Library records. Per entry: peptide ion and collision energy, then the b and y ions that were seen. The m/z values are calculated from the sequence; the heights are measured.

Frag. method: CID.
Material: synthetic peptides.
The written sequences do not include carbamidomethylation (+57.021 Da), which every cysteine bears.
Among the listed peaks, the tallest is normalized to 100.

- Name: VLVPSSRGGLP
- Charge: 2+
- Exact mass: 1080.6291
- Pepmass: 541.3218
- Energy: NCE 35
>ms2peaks
213.1598 (28) [b2]; 229.1547 (9) [y2]; 312.2282 (40) [b3]; 385.7114 (78) [y8^2]; 409.2809 (3) [b4]; 427.2481 (7) [b9^2]; 435.2456 (45) [y9^2]; 483.7902 (16) [b10^2]; 491.7876 (3) [y10^2]; 496.3130 (1) [b5]
673.3628 (2) [y7]; 770.4155 (100) [y8]; 853.4890 (18) [b9]; 869.4839 (10) [y9]; 966.5731 (33) [b10]

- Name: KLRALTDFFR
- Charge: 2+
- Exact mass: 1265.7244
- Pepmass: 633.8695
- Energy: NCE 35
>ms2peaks
242.1863 (1) [b2]; 322.1874 (3) [y2]; 398.2874 (6) [b3]; 399.7452 (2) [b7^2]; 435.2294 (2) [y7^2]; 469.3245 (98) [b4]; 473.2794 (4) [b8^2]; 513.2800 (7) [y8^2]; 546.8137 (4) [b9^2]; 569.8220 (10) [y9^2]
582.4086 (6) [b5]; 584.2827 (6) [y4]; 683.4563 (2) [b6]; 685.3304 (4) [y5]; 798.4832 (100) [b7]; 869.4516 (17) [y7]; 945.5516 (6) [b8]; 1025.5527 (2) [y8]; 1092.6200 (11) [b9]; 1138.6367 (2) [y9]

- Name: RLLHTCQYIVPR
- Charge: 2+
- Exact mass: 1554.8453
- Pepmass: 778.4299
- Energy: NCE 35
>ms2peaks
270.1924 (3) [b2]; 272.1717 (33) [y2]; 371.2401 (12) [y3]; 383.2765 (7) [b3]; 391.2105 (5) [b6^2]; 455.2398 (48) [b7^2]; 484.3242 (9) [y4]; 518.7659 (13) [y8^2]; 520.3354 (17) [b4]; 536.7715 (99) [b8^2]
587.2953 (18) [y9^2]; 593.3135 (21) [b9^2]; 621.3831 (9) [b5]; 642.8477 (16) [b10^2]; 643.8373 (11) [y10^2]; 647.3875 (22) [y5]; 691.3741 (16) [b11^2]; 700.3794 (16) [y11^2]; 781.4138 (1) [b6]; 909.4724 (10) [b7]
935.4767 (20) [y7]; 1036.5244 (38) [y8]; 1072.5356 (16) [b8]; 1173.5834 (28) [y9]; 1185.6198 (26) [b9]; 1284.6881 (100) [b10]; 1286.6674 (57) [y10]; 1381.7408 (11) [b11]; 1399.7515 (47) [y11]

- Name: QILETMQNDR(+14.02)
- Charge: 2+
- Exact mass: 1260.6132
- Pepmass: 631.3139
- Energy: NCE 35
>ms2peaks
189.1346 (3) [y1]; 242.1499 (12) [b2]; 304.1616 (6) [y2]; 339.1554 (2) [y5^2]; 355.2340 (8) [b3]; 389.6793 (2) [y6^2]; 418.2045 (25) [y3]; 454.2005 (10) [y7^2]; 484.2766 (10) [b4]; 510.7426 (25) [y8^2]
546.2631 (48) [y4]; 567.2846 (4) [y9^2]; 585.3243 (6) [b5]; 677.3035 (44) [y5]; 716.3647 (4) [b6]; 778.3512 (100) [y6]; 844.4233 (3) [b7]; 907.3938 (39) [y7]; 958.4662 (1) [b8]; 1020.4778 (59) [y8]
1073.4932 (2) [b9]